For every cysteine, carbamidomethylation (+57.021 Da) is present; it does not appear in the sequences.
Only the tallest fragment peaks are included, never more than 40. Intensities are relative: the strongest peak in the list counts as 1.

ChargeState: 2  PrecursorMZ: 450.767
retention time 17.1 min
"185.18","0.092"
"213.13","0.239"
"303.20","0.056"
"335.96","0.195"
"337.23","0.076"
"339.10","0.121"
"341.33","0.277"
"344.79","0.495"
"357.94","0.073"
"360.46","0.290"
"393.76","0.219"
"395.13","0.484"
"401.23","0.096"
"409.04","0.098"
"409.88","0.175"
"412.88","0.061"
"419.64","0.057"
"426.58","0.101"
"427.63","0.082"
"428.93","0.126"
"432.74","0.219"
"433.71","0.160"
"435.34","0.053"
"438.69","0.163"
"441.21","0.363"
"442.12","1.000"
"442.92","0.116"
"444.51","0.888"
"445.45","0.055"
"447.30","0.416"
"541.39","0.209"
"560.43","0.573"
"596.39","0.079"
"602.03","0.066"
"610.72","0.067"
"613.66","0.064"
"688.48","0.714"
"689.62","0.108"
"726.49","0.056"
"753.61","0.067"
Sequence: VLQISGQR
Match confidence: firm, 99%
Not ruled out: nothing close
Modifications: none
Chemical formula: C38H69N13O12
Calculated mass: 899.5189 Da
Share of listed intensity explained: 50%
Bond coverage: 6 of 7
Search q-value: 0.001
Observed mass: 899.519 Da
Peak identities:
"185.18","0.092" "a2"
"213.13","0.239" "b2"
"303.20","0.056" "y2"
"335.96","0.195" "y6-H2O++"
"337.23","0.076" "?"
"339.10","0.121" "?"
"341.33","0.277" "b3"
"344.79","0.495" "y6++"
"357.94","0.073" "?"
"360.46","0.290" "?"
"393.76","0.219" "?"
"395.13","0.484" "?"
"401.23","0.096" "?"
"409.04","0.098" "?"
"409.88","0.175" "?"
"412.88","0.061" "?"
"419.64","0.057" "?"
"426.58","0.101" "?"
"427.63","0.082" "?"
"428.93","0.126" "?"
"432.74","0.219" "?"
"433.71","0.160" "?"
"435.34","0.053" "?"
"438.69","0.163" "?"
"441.21","0.363" "?"
"442.12","1.000" "p-H2O++"
"442.92","0.116" "?"
"444.51","0.888" "?"
"445.45","0.055" "?"
"447.30","0.416" "y4"
"541.39","0.209" "b5"
"560.43","0.573" "y5"
"596.39","0.079" "?"
"602.03","0.066" "?"
"610.72","0.067" "?"
"613.66","0.064" "?"
"688.48","0.714" "y6"
"689.62","0.108" "y6 iso1"
"726.49","0.056" "b7"
"753.61","0.067" "?"

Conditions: Recorded for this sample: organism: Glycine max (soybean). Digestion enzyme: trypsin. Instrument = LTQ Orbitrap. Expect fragment mass errors of up to 0.5 m/z.